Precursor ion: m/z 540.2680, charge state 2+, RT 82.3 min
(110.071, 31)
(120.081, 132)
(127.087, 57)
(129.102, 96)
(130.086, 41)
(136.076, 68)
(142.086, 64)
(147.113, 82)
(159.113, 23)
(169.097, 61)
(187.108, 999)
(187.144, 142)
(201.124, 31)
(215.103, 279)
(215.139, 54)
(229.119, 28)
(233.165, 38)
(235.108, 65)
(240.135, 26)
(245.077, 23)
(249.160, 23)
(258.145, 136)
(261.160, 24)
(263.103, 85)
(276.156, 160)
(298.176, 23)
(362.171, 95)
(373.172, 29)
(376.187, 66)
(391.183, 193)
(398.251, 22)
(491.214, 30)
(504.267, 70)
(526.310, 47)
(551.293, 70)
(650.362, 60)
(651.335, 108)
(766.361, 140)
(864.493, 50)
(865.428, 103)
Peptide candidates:
- DVVDFIDEK, probability 0.99
Elemental formula: C48H74N10O18 | Calculated monoisotopic mass: 1078.5183 Da | Bond coverage: 7 of 8 | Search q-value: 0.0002 | Neutral mass: 1078.521 Da
Identified fragments:
120.08	immonium F
129.10	y(1)-H2O
130.09	y(1)-NH3
147.11	y(1)
187.11	a(2)
201.12	internal ID-CO
215.10	b(2)
229.12	internal ID
233.17	internal FI-CO
235.11	internal DF-CO
245.08	internal DE
258.15	y(2)-H2O
261.16	internal FI
263.10	internal DF
276.16	y(2)
362.17	internal VDF
373.17	y(3)-H2O
376.19	internal DFI
391.18	y(3)
491.21	internal DFID
504.27	y(4)
651.34	y(5)
766.36	y(6)
865.43	y(7)

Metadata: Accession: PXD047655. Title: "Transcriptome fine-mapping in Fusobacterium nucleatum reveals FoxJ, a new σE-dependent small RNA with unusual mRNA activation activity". The specimen is from Fusobacterium nucleatum subsp. nucleatum ATCC 23726. The sample: strain: ATCC 23726; material: cells; genome: NZ_CP028109.1. Enzymatic digestion was performed using trypsin. Instrument: Orbitrap Fusion, HCD.